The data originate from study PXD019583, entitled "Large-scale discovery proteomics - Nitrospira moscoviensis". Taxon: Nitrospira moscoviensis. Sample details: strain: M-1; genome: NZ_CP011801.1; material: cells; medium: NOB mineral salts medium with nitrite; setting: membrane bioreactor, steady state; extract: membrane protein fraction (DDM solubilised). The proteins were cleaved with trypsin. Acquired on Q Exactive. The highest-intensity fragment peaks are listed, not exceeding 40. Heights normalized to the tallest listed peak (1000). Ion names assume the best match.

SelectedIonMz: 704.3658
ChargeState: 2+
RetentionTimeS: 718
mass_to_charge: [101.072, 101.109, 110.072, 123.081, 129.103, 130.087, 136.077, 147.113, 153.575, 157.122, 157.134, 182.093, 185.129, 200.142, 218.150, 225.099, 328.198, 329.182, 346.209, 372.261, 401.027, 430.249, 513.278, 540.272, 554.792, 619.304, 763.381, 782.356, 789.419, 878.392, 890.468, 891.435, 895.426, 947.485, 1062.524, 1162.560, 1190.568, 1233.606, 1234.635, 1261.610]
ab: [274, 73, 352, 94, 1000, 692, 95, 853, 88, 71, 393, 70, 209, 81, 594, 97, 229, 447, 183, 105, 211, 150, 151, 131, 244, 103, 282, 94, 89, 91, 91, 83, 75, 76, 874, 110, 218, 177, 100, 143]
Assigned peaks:
imm. Q 101.072
imm. K 101.109
y1-H2O 129.103
y1-NH3 130.087
imm. Y 136.077
y1 147.113
a2 157.134
b2 185.129
y2 218.150
y3-H2O 328.198
y3-NH3 329.182
y3 346.209
b5 513.278
y10²⁺ 554.792
y6 619.304
y7 782.356
b7 789.419
b8 890.468
b9 947.485
b10 1062.524
b11 1190.568
b12 1261.610
Putative peptide: LADGRIYTGDQAK
Confidence: 99%
Also possible: -
Modifications: none | Precursor error: +1.2 ppm | Cleavages seen: 10 of 12 | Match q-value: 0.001 | Protein: Putative Signal peptide peptidase SppA (NITMOv2_3323, A0A0K2GFI8) | Protein positions: 228-240 | Species: Nitrospira moscoviensis | Residues whose order the peaks leave open: L1-A2, G4-R5